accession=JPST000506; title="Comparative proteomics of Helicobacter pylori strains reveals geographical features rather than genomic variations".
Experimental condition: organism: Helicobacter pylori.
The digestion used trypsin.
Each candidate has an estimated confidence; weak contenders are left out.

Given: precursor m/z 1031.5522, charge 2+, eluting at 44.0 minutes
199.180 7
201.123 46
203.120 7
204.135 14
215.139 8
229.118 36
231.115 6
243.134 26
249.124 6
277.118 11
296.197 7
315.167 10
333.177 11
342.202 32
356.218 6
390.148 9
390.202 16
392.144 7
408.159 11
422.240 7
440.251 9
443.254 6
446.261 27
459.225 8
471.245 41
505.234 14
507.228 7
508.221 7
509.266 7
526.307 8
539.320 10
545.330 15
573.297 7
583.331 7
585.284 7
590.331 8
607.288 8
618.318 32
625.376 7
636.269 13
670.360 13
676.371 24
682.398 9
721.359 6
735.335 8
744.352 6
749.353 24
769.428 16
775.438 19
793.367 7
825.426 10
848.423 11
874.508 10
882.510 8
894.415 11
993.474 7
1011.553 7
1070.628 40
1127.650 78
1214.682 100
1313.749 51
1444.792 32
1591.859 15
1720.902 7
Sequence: DLIEFMVSGPVVVMVLEGK [99%]
Calculated mass: 2061.0890 Da; Precursor mass error: +0.4 ppm; Share of listed intensity explained: 78%; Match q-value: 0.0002; From protein: Nucleoside diphosphate kinase (ndk, P56075); Stretches of unproven order: D1-L2, P10-V11, G18-K19
Labelled peaks: 204.135 is y2, 333.177 is y3, 446.261 is y4, 545.330 is y5, 676.371 is y6, 775.438 is y7, 874.508 is y8, 1070.628 is y10, 1127.650 is y11, 1214.682 is y12, 1313.749 is y13, 1444.792 is y14, 1591.859 is y15, 1720.902 is y16, 229.118 is b2, 342.202 is b3, 471.245 is b4, 618.318 is b5, 749.353 is b6, 848.423 is b7, 315.167 is y3-H2O, 201.123 is a2, 443.254 is a4, 721.359 is a6, 203.120 is internal MV-CO, 215.139 is internal IE-CO, 231.115 is internal MV, 243.134 is internal IE, 249.124 is internal EF-CO, 277.118 is internal EF, 296.197 is internal PVV, 356.218 is internal LIE, 390.148 is internal EFM-H2O, 390.202 is internal IEF, 408.159 is internal EFM, 507.228 is internal EFMV, 526.307 is internal PVVVM, 625.376 is internal PVVVMV